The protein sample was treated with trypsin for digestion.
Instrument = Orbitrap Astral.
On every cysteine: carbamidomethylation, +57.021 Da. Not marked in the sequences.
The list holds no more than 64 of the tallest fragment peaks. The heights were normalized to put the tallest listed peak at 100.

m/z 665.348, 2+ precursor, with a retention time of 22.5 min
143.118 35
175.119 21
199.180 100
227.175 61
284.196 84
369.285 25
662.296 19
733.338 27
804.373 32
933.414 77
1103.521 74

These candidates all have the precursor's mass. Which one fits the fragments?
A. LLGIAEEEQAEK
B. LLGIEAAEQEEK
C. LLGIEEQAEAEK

B, namely LLGIEAAEQEEK. Ion types: b and y; matched: 5 for A, 7 for B and 5 for C.

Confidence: very high
Labelled peaks: y5 662.296 | y6 733.338 | y7 804.373 | y8 933.414 | y10 1103.521 | b2 227.175 | b3 284.196 | a2 199.180